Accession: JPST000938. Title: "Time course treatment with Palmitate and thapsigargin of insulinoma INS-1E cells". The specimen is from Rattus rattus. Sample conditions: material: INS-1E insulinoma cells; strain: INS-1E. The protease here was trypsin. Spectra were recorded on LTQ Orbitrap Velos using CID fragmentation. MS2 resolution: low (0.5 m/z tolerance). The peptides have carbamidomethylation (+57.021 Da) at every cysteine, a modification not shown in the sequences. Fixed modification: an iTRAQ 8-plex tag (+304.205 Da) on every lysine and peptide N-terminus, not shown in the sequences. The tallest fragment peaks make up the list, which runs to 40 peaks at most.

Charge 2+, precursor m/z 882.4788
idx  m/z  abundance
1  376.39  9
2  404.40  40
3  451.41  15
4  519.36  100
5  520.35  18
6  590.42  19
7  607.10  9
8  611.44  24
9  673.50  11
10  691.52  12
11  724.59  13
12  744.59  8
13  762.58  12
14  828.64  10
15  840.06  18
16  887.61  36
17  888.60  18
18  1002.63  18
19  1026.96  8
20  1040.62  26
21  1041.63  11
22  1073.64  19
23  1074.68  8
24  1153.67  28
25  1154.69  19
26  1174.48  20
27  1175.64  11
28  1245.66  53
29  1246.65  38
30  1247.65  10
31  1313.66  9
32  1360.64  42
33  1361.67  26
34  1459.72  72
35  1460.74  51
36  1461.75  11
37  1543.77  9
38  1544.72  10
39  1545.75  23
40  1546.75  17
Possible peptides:
  VDATADYICK (very strong, 99%)
Chemical formula: C63[13C]14H126N18[15N]2O24S
Share of listed intensity explained: 70%
Source protein: ATP-citrate synthase (Acly, P16638)
Measured neutral mass: 1762.943 Da
Assignments: 519.36 [b2], 1245.66 [y8], 1360.64 [y9], 404.40 [b1], 1246.65 [y8 isotope], 887.61 [y4], 1153.67 [b8], 1040.62 [b7], 1361.67 [y9 isotope], 611.44 [y2], 590.42 [b3], 1154.69 [b8 isotope], 1073.64 [y6], 520.35 [b2 isotope], 1002.63 [y5], 888.60 [y4 isotope], 451.41 [y1], 724.59 [y3], 691.52 [b4], 762.58 [b5], 673.50 [b4-H2O], 1041.63 [b7 isotope], 1313.66 [b9], 376.39 [a1], 1074.68 [y6 isotope], 744.59 [b5-H2O]